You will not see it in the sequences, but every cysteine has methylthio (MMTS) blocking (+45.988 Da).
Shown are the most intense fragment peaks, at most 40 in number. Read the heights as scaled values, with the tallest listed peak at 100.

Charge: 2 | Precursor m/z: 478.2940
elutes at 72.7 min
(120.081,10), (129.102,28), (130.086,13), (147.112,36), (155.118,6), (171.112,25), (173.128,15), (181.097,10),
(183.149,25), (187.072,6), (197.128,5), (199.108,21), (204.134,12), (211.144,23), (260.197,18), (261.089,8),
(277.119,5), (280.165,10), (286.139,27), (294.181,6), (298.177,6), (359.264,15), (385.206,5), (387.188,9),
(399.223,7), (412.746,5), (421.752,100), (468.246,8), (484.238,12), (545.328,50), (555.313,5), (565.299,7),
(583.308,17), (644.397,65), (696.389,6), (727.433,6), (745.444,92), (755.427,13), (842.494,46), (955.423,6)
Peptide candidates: {"LPTVGEVLK": 0.99}
Modified residues: none; Elemental formula: C44H78N10O13; Error: -1.6 ppm; Protein match: ABC transporter domain-containing protein (AXG93_4888s1000, A0A176VIV4); Location: 101-109
Ions assigned:
421.752: y8++
745.444: y7
644.397: y6
545.328: y5
842.494: y8
147.112: y1
129.102: y1-H2O
286.139: VGE internal
183.149: a2
171.112: PT-CO internal
211.144: b2
199.108: PT internal
260.197: y2
583.308: PTVGEV internal
359.264: y3
130.086: y1-NH3
484.238: PTVGE internal
181.097: PT-H2O internal
280.165: PTV-H2O internal
387.188: TVGE internal
399.223: GEVL internal
298.177: PTV internal
696.389: b7
294.181: b3-H2O
187.072: GE internal
727.433: y7-H2O
385.206: VGEV internal
412.746: y8-H2O++

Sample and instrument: The sample material stems from Marchantia polymorpha. Cleavage enzyme: trypsin. Spectra were recorded on Orbitrap Exploris 480 using HCD fragmentation.